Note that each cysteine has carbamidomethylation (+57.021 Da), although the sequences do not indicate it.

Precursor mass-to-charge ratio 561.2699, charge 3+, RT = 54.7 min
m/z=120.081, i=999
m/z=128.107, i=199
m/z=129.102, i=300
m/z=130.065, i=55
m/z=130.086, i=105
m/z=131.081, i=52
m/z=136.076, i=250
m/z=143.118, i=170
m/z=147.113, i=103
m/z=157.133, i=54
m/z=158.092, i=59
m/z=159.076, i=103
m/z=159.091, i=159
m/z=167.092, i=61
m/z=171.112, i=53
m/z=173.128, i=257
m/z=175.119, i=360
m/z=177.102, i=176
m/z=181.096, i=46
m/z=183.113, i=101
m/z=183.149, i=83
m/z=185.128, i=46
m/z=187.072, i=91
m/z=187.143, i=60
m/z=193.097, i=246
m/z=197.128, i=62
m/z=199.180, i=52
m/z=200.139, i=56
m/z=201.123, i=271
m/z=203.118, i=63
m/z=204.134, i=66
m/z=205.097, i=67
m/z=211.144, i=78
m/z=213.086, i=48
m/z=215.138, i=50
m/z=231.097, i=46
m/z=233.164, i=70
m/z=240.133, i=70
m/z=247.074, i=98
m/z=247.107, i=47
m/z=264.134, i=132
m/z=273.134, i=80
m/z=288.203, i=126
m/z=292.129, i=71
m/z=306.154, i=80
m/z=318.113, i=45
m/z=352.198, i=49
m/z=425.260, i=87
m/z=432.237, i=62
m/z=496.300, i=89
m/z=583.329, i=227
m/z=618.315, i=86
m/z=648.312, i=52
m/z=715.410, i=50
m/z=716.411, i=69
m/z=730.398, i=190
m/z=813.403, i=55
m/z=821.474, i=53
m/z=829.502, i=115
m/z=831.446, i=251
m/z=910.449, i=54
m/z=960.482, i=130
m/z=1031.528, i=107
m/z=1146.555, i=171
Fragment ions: [(175.119, "y1"), (288.203, "y2"), (425.260, "y3"), (496.300, "y4"), (583.329, "y5"), (730.398, "y6"), (831.446, "y7"), (960.482, "y8"), (1031.528, "y9"), (1146.555, "y10"), (201.123, "b2"), (158.092, "y1-NH3"), (183.113, "b2-H2O"), (240.133, "b3-H2O"), (173.128, "a2"), (131.081, "internal-TG-CO"), (159.076, "internal-TG"), (177.102, "internal-GF-CO"), (187.072, "internal-DA"), (205.097, "internal-GF"), (213.086, "internal-ET-H2O"), (231.097, "internal-ET"), (247.074, "internal-MD"), (318.113, "internal-MDA"), (120.081, "F immonium")]
Best match: VTGFMDAETFSAHLR, probability 99%
Cleavages seen: 11 of 14
Protein: Thiol:disulfide interchange protein DsbD (dsbD, P58162)
Location: 547-561
Taxon: Escherichia coli
Neutral mass: 1680.788 Da
Order not shown by the fragments: V1-T2, G3-M5

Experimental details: organism=Escherichia coli. Proteins were digested with trypsin. Instrument = Q Exactive; fragmentation = HCD.